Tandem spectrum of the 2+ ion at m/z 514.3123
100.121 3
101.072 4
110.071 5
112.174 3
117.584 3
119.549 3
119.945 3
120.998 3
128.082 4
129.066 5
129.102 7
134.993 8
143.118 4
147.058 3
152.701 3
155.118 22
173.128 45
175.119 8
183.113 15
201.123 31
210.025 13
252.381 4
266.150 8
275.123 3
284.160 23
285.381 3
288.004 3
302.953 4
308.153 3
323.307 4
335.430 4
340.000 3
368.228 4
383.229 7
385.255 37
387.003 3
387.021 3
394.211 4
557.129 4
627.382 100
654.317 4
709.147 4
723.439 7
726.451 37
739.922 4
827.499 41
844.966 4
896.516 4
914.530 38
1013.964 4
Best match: ISTVIQ(+0.98)PLR
Certainty: 99%
Modified residues: deamidation on Q6
Precursor mass error: +2.6 ppm
Backbone bonds with an ion: 6 of 8
Source protein: E3 ubiquitin-protein ligase Arkadia (RNF111, Q6ZNA4)
Protein positions: 368-376
Species: Homo sapiens
Stretches of unproven order: I5-Q6, P7-L8
Assignments:
y5	627.382
a2	173.128
y7	827.499
y8	914.530
y6	726.451
y3	385.255
b2	201.123
b3-H2O	284.160
b2-H2O	183.113
y1	175.119
b4-H2O	383.229
y3-NH3	368.228
y8-H2O	896.516

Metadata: Species of origin: Homo sapiens. Recorded for this sample: strain: U2OS; material: cells; method: Q Exactive HF; fraction: F3. Enzyme used for proteolysis: trypsin. The peptide ions were fragmented by HCD.